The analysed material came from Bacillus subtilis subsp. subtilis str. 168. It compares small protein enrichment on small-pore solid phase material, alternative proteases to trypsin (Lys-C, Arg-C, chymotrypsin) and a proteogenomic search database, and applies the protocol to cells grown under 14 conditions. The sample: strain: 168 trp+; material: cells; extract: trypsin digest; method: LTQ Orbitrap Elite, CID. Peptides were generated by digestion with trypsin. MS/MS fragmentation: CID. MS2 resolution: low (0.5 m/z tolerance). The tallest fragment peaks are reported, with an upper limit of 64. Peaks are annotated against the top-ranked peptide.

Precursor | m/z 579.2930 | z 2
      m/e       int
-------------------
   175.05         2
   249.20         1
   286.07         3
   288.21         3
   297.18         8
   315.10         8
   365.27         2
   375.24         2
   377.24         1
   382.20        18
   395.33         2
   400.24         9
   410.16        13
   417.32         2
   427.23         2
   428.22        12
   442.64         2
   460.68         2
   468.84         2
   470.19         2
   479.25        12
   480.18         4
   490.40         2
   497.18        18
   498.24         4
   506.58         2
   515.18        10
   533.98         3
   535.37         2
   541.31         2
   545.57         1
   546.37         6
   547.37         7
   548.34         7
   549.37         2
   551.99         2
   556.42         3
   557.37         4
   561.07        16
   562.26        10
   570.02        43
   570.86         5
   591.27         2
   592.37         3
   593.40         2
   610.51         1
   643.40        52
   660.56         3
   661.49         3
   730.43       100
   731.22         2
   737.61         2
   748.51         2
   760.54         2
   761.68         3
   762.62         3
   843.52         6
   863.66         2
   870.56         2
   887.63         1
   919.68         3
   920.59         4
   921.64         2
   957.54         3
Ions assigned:
  175.05 y1 +R
  288.21 y2 +I
  417.32 y3 +E
  546.37 y4 +E
  643.40 y5 +P
  730.43 y6 +S
  843.52 y7 +I
  957.54 y8 +N
  479.25 y8(2+)
  315.10 b3 +EAN
  428.22 b4 +I
  297.18 b3-H2O
  410.16 b4-H2O
  497.18 b5-H2O
  400.24 a4 or y3-NH3
  515.18 b5 or y9(2+)
  570.02 prec-H2O(2+)
Top candidate: EANISPEEIR, confident
Chemical formula: C48H80N14O19; Intensity explained: 67%; Bond coverage: 8 of 9; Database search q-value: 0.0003; Neutral mass: 1156.571 Da; Stretches of unproven order: E1-A2